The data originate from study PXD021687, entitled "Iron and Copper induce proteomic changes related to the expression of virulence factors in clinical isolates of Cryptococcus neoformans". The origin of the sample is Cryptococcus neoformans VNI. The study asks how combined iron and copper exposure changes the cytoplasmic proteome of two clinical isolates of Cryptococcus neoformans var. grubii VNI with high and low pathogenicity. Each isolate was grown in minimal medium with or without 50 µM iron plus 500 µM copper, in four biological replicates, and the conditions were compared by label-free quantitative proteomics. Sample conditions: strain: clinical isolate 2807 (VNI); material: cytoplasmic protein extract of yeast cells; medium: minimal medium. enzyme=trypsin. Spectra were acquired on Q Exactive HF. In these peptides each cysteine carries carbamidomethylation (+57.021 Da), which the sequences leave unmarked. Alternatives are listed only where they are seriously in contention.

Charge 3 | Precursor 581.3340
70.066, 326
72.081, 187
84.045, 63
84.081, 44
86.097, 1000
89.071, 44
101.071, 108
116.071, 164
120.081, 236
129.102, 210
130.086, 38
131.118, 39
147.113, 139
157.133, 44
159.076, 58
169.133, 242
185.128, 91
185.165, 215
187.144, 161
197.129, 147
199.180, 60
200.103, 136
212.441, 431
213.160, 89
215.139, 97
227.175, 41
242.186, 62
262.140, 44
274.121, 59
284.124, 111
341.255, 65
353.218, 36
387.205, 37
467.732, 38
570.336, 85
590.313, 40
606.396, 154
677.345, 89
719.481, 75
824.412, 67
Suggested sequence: LKVPPAIAQFSNTLDK
Chance of being right: 99%
Molecular formula: C80H132N20O23
Calculated mass: 1740.9774 Da
Explained intensity: 73%
Backbone bonds with an ion: 9 of 15
Protein's organism: Cryptococcus neoformans
Measured neutral mass: 1740.980 Da
What each peak is: 70.066 Imm-P, 72.081 Imm-V, 84.045 Imm-Q-NH3, 84.081 Imm-K-NH3, 86.097 Imm-L/I, 101.071 Imm-Q, 120.081 Imm-F, 129.102 y1-H2O, 130.086 y1-NH3, 147.113 y1, 157.133 AI-CO internal, 169.133 VP-CO internal, 185.128 AI internal, 187.144 TL-CO internal, 197.129 VP internal, 200.103 AQ internal, 215.139 TL internal, 242.186 b2, 262.140 y2, 341.255 b3, 353.218 PAIA internal, 467.732 y8-H2O++, 590.313 y5, 606.396 b6, 677.345 y6, 719.481 b7, 824.412 y7